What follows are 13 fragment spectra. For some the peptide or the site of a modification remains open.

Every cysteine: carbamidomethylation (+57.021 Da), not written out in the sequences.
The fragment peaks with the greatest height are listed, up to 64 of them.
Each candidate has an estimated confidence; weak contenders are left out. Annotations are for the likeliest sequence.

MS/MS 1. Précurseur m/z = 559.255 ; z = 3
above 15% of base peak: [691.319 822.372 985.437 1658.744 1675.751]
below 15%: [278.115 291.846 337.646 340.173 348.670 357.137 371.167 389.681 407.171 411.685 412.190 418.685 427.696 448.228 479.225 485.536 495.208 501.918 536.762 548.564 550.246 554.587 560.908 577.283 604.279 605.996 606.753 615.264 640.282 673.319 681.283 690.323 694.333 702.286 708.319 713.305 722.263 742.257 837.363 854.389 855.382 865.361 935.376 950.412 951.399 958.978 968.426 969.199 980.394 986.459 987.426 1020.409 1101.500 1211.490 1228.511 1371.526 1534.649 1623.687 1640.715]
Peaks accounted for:
| m/z | ion |
|---|---|
| 448.23 | y3 +CIR |
| 577.28 | y4 +E |
| 691.32 | y5 +N |
| 854.39 | y6 +Y |
| 427.70 | y6++ |
| 968.43 | y7 +N |
| 407.17 | b4 |
| 708.32 | b6 +SK(+86.04) |
| 822.37 | b7 +N |
| 411.69 | b7++ |
| 985.44 | b8 +Y |
| 550.25 | b9++ +N |
| 1228.51 | b10 +E |
| 673.32 | y5-H2O |
| 337.65 | y5-NH3++ |
| 837.36 | y6-NH3 |
| 418.69 | y6-H2O++ |
| 950.41 | y7-H2O |
| 951.40 | y7-NH3 |
| 690.32 | b6-H2O |
| 1211.49 | b10-NH3 |
| 1371.53 | b11-NH3 |
| 1675.75 | parent |
| 357.14 | internal PGDS |
Assignment: HPGDSK(+86.04)NYNECIR, 90%

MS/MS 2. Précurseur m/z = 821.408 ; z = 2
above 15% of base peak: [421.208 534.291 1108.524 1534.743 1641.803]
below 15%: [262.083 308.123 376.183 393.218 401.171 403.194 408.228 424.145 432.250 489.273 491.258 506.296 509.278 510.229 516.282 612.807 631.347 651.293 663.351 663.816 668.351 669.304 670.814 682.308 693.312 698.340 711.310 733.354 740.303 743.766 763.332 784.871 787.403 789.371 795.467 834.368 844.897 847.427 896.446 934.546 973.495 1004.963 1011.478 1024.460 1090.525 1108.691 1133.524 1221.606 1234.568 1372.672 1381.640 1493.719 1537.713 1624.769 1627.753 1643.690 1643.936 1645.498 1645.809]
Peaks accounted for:
| m/z | ion |
|---|---|
| 510.23 | y4 |
| 896.45 | y7 +TK(+86.04)A |
| 1011.48 | y8 +D |
| 1108.52 | y9 +P |
| 1221.61 | y10 +L |
| 308.12 | b3 +SGY |
| 421.21 | b4 +L |
| 534.29 | b5 +L |
| 631.35 | b6 +P |
| 847.43 | b8 +DT |
| 1090.53 | y9-H2O |
| 403.19 | b4-H2O |
| 516.28 | b5-H2O |
| 506.30 | a5 |
| 1641.80 | parent |
Assignment: SGYLLPDTK(+86.04)AYGDR, 90%

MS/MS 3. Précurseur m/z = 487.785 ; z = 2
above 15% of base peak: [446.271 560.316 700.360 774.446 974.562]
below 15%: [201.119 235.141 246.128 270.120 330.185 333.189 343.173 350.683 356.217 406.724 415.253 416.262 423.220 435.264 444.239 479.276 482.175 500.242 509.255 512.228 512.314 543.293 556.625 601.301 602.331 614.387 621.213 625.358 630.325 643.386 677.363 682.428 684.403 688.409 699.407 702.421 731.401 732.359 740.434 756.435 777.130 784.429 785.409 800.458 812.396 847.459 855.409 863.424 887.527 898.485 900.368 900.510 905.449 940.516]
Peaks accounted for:
| m/z | ion |
|---|---|
| 333.19 | y3 +ASR |
| 446.27 | y4 +L |
| 560.32 | y5 +N |
| 774.45 | y6 +K(+86.04) |
| 887.53 | y7 +L |
| 415.25 | b3 +SLK(+86.04) |
| 800.46 | b7 |
| 543.29 | y5-NH3 |
| 756.44 | y6-H2O |
| 435.26 | y7-H2O++ |
| 625.36 | b5-NH3 |
| 479.28 | parent-NH3++ |
| 974.56 | parent |
Assignment: SLK(+86.04)NLASR, 90%

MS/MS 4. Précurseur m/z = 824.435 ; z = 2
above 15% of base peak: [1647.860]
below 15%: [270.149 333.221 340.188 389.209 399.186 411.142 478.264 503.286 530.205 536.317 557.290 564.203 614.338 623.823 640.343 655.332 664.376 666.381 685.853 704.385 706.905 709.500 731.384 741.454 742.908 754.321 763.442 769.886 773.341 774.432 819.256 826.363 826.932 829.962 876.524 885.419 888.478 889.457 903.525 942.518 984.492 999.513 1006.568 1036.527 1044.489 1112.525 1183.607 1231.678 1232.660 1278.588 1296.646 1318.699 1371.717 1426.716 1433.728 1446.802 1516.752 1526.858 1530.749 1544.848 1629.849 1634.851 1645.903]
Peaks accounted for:
| m/z | ion |
|---|---|
| 536.32 | y3 +K(+86.04)FR |
| 664.38 | y4 +Q |
| 763.44 | y5 +V |
| 876.52 | y6 +I |
| 503.29 | y7++ +E |
| 1231.68 | y9 +PE |
| 1318.70 | y10 +S |
| 1433.73 | y11 +D |
| 885.42 | b8 |
| 984.49 | b9 +V |
| 1112.53 | b10 +Q |
| 1516.75 | y12-H2O |
| 399.19 | b4-H2O |
| 754.32 | b7-H2O |
| 655.33 | b11-NH3++ |
| 1647.86 | parent |
Assignment: ITDSPEEIVQK(+86.04)FR, 90%

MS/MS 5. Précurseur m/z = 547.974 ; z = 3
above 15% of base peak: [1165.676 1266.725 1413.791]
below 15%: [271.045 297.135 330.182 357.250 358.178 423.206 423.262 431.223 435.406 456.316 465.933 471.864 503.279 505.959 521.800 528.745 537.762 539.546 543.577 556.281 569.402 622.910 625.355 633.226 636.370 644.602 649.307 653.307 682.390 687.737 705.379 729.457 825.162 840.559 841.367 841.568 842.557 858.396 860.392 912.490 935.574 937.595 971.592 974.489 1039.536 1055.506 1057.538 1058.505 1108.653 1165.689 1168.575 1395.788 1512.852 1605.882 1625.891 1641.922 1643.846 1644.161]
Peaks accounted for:
| m/z | ion |
|---|---|
| 357.25 | y3 +PLK |
| 456.32 | y4 +V |
| 569.40 | y5 +L |
| 840.56 | y7 +GK(+86.04) |
| 971.59 | y8 +M |
| 1108.65 | y9 +H |
| 1165.68 | y10 +G |
| 1266.73 | y11 +T |
| 1413.79 | y12 +F |
| 1512.85 | y13 +V |
| 625.36 | y11-NH3++ |
| 1395.79 | y12-H2O |
| 358.18 | b3-H2O |
| 653.31 | b6-H2O |
| 841.37 | b8-H2O |
| 1055.51 | b9-H2O |
| 528.75 | b9-NH3++ |
| 1168.58 | b10-H2O |
Assignment: EVFTGHMGK(+86.04)LVPLK, 90%

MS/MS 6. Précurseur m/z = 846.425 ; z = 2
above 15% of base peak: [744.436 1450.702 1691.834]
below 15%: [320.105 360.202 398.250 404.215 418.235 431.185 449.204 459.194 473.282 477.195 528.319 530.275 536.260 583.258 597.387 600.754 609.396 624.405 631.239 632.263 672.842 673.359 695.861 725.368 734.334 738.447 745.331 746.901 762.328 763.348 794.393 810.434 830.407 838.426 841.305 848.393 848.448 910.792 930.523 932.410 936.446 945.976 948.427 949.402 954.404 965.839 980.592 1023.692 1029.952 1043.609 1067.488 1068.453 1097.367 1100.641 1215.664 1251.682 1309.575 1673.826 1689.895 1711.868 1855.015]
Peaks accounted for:
| m/z | ion |
|---|---|
| 360.20 | y3 +NAR |
| 473.28 | y4 +I |
| 744.44 | y6 +GK(+86.04) |
| 930.52 | y7 +W |
| 1043.61 | y8 +L |
| 1100.64 | y9 +G |
| 1215.66 | y10 +N(+0.98) |
| 672.84 | y11++ +E |
| 477.20 | b4 |
| 762.33 | b7 +N(+0.98)GL |
| 948.43 | b8 +W |
| 459.19 | b4-H2O |
| 631.24 | b6-H2O |
| 449.20 | a4 |
Assignment: EAFEN(+0.98)GLWGK(+86.04)INAR, 90%

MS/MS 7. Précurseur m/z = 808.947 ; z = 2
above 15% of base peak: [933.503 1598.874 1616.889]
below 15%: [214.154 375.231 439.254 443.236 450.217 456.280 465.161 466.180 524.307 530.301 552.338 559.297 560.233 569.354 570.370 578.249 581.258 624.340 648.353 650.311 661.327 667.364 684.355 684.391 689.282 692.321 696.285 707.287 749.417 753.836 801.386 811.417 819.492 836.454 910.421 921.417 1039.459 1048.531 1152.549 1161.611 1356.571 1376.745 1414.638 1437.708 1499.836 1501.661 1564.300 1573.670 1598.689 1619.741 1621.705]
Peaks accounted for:
| m/z | ion |
|---|---|
| 524.31 | y4 |
| 749.42 | y6 +PQ |
| 836.45 | y7 +S |
| 933.50 | y8 +P |
| 1048.53 | y9 +D |
| 1161.61 | y10 +L |
| 456.28 | b3 +QIK(+86.04) |
| 684.39 | b5 +LD |
| 439.25 | b3-NH3 |
| 552.34 | b4-NH3 |
| 667.36 | b5-NH3 |
| 214.15 | a2 |
| 1616.89 | parent |
Assignment: QIK(+86.04)LDPSPQTIYK, 90%

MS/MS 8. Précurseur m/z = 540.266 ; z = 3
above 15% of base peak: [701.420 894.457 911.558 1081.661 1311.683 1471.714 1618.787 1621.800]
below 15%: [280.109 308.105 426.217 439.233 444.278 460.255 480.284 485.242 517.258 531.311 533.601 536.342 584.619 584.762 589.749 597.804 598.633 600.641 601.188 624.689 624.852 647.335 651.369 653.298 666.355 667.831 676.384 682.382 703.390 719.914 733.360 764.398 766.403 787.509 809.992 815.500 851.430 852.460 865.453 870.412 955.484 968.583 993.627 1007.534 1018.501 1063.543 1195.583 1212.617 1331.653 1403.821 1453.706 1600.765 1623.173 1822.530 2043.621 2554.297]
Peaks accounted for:
| m/z | ion |
|---|---|
| 460.26 | y4 |
| 733.36 | y6 +SW |
| 870.41 | y7 +H |
| 1212.62 | y9 +QK(+86.04) |
| 1311.68 | y10 +V |
| 1471.71 | y11 +C |
| 308.11 | b2 +FC |
| 1195.58 | y9-NH3 |
| 597.80 | y9-H2O++ |
| 647.34 | y10-H2O++ |
| 1453.71 | y11-H2O |
| 280.11 | a2 |
| 1618.79 | parent |
| 439.23 | internal K(+86.04)HS |
Assignment: FCVQK(+86.04)HSWDGLR, 90%

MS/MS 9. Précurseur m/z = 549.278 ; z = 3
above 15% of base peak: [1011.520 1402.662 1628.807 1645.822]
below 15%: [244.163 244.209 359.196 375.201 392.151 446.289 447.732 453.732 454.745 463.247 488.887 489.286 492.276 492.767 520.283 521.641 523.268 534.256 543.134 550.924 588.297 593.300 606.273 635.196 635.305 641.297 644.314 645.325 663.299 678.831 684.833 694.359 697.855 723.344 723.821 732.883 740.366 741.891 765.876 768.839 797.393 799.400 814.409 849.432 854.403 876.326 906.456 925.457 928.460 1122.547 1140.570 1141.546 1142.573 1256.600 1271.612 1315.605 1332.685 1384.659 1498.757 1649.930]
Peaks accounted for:
| m/z | ion |
|---|---|
| 244.16 | y2 +PK |
| 359.20 | y3 +D |
| 635.31 | y5 +EF |
| 849.43 | y6 +K(+86.04) |
| 906.46 | y7 +G |
| 453.73 | y7++ |
| 1271.61 | y10 +HEV |
| 1498.76 | y12 +NL |
| 375.20 | b3 +FNL |
| 641.30 | b5 +HE |
| 740.37 | b6 +V |
| 797.39 | b7 +G |
| 1011.52 | b8 +K(+86.04) |
| 1140.57 | b9 +E |
| 644.31 | b10++ +F |
| 1402.66 | b11 +D |
| 723.34 | b6-NH3 |
| 1122.55 | b9-H2O |
| 1384.66 | b11-H2O |
| 1645.82 | parent |
| 606.27 | internal K(+86.04)EFD |
Assignment: FNLHEVGK(+86.04)EFDPK, 90%

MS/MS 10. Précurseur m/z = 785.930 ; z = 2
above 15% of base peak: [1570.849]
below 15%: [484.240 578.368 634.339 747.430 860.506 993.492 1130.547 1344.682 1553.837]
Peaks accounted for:
| m/z | ion |
|---|---|
| 993.49 | y8 |
| 1130.55 | y9 +H |
| 1344.68 | y10 +K(+86.04) |
| 578.37 | b4 |
| 1570.85 | parent |
Assignment: ILK(+86.04)HGINCFINR, 40%

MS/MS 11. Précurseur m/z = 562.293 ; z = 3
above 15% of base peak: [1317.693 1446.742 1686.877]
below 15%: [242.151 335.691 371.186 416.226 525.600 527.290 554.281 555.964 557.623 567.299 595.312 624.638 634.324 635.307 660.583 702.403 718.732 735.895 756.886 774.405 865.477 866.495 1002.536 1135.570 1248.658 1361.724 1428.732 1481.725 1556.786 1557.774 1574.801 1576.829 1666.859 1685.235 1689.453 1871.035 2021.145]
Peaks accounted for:
| m/z | ion |
|---|---|
| 1361.72 | y11 |
| 774.41 | y12++ +W |
Assignment: HWFFKGQLHVDGK(+86.04), 35%

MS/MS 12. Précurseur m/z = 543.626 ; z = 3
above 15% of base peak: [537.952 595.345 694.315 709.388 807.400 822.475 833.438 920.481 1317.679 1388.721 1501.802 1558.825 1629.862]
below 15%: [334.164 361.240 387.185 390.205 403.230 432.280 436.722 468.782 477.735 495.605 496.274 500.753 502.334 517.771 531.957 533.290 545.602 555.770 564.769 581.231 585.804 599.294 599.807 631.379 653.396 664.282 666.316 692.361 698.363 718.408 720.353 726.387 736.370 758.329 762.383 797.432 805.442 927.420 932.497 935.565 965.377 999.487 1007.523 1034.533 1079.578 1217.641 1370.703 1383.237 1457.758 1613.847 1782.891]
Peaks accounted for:
| m/z | ion |
|---|---|
| 361.24 | y2 +K(+86.04)K |
| 432.28 | y3 +A |
| 595.35 | y4 +Y |
| 709.39 | y5 +N |
| 822.48 | y6 +L |
| 935.57 | y7 +L |
| 581.23 | b5 |
| 694.32 | b6 +L |
| 807.40 | b7 +L |
| 920.48 | b8 +L |
| 1034.53 | b9 +N |
| 517.77 | b9++ |
| 599.29 | b10++ +Y |
| 692.36 | y5-NH3 |
| 805.44 | y6-NH3 |
| 403.23 | y6-NH3++ |
| 666.32 | a6 |
| 537.95 | parent-NH3+++ |
Assignment: AEHDQLLLNYAK(+86.04)K, 80%; AEHDQLLLNYAKK(+86.04), 10%
Positional isomers that this scan does not fully resolve.

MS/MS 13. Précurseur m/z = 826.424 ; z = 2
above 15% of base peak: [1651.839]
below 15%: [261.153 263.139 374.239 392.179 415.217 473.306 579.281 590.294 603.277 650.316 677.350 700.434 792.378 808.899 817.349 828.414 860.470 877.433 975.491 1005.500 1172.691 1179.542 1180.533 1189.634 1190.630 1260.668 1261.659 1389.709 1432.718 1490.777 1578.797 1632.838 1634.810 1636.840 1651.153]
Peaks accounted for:
| m/z | ion |
|---|---|
| 261.15 | y2 +NK |
| 374.24 | y3 +L |
| 473.31 | y4 +V |
| 700.43 | y6 +LN |
| 860.47 | y7 +C |
| 975.49 | y8 +D |
| 1189.63 | y9 +K(+86.04) |
| 1260.67 | y10 +A |
| 1389.71 | y11 +E |
| 263.14 | b2 +YV |
| 392.18 | b3 +E |
| 677.35 | b5 +AK(+86.04) |
| 792.38 | b6 +D |
| 1179.54 | b9 +CLN |
| 1651.84 | parent |
| 415.22 | internal EAK(+86.04) |
| 603.28 | internal K(+86.04)DCL |
| 1190.63 | y9 isotope |
Assignment: YVEAK(+86.04)DCLNVLNK, 90%

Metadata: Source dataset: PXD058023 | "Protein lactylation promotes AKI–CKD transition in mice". Sample organism: Mus musculus. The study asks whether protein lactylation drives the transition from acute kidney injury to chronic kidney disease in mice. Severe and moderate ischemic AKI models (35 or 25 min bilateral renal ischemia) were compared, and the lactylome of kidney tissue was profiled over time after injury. Proteins were cut into peptides with trypsin. Source instrument: timsTOF Pro. Fragments with a clear isotope pattern were recalculated as singly charged ions.